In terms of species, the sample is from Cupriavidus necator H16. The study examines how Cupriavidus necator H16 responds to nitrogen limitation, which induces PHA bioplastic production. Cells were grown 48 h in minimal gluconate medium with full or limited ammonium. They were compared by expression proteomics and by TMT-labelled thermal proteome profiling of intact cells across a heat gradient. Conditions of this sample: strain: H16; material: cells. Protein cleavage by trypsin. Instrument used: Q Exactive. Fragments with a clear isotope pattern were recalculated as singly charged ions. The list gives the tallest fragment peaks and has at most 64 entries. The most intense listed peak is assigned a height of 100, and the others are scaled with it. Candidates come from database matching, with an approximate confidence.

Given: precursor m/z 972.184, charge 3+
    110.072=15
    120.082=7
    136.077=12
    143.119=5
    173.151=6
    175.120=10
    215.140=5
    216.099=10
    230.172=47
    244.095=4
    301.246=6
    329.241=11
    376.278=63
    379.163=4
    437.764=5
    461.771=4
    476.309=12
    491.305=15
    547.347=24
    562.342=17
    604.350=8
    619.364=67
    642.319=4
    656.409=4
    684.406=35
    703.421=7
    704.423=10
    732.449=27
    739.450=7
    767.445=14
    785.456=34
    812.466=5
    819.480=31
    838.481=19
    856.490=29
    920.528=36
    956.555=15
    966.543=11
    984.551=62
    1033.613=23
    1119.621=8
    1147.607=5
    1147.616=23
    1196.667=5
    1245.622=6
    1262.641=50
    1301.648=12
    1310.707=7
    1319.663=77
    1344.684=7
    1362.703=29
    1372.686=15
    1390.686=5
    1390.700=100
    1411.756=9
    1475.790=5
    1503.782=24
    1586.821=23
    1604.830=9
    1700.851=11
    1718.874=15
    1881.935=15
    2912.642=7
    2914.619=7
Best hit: (tmt)-VFAHTAQYDGAITNYLTSLGADK(tmt)
Match probability: 99%
Modified residues: a TMT 6/10/11-plex tag on the N-terminus and a TMT 6/10/11-plex tag on K23
Molecular formula: C126[13C]8H206N30[15N]2O40
Calculated mass: 2913.5278 Da
Cleavages seen: 22 of 22
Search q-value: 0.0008
From protein: Bifunctional purine biosynthesis protein PurH (purH, Q0KEC0)
Residues: 176-198
Annotation: [(110.072, "imm H"), (120.082, "imm F"), (136.077, "imm Y"), (215.140, "internal IT"), (216.099, "internal TN"), (230.172, "whole tag"), (244.095, "internal DGA"), (301.246, "a1"), (329.241, "b1"), (376.278, "y1"), (379.163, "internal TNY"), (476.309, "b2"), (491.305, "y2"), (547.347, "b3"), (562.342, "y3"), (619.364, "y4"), (656.409, "a4"), (684.406, "b4"), (732.449, "y5"), (767.445, "b5-18"), (785.456, "b5"), (819.480, "y6"), (838.481, "b6-18"), (856.490, "b6"), (920.528, "y7"), (956.555, "a7"), (966.543, "b7-18"), (984.551, "b7"), (1033.613, "y8"), (1119.621, "a8"), (1147.607, "b8"), (1196.667, "y9"), (1245.622, "b9-17"), (1262.641, "b9"), (1301.648, "b10-18"), (1319.663, "b10"), (1362.703, "a11"), (1372.686, "b11-18"), (1390.700, "b11"), (1411.756, "y11"), (1475.790, "a12"), (1503.782, "b12"), (1586.821, "b13-18"), (1604.830, "b13"), (1700.851, "b14-18"), (1718.874, "b14"), (1881.935, "b15")]